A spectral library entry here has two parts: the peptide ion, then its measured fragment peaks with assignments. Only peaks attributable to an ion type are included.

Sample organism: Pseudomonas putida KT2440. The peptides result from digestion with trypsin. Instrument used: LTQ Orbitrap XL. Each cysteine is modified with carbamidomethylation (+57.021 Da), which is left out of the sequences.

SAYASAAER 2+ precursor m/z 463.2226
131.08 42 a2
136.08 100 imm. Y
159.08 21 b2
175.12 9 y1
207.11 21 AY-28 internal
235.11 11 AY internal
322.14 16 b3
446.24 9 y4
533.27 55 y5
604.30 49 y6
767.36 28 y7
Conf.: very high, 99%

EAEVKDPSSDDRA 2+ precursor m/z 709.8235
183.08 6 b2-18
201.09 10 b2
228.17 5 VK internal
246.16 8 y2
312.12 10 b3-18
330.13 47 b3
361.18 26 y3
429.20 5 b4
495.73 6 y9(2+)
545.26 5 y10(2+)
654.31 12 b6-18
672.32 23 b6
700.82 39 p-18(2+)
747.33 100 y7
862.35 44 y8
990.45 21 y9
Conf.: very high, 99%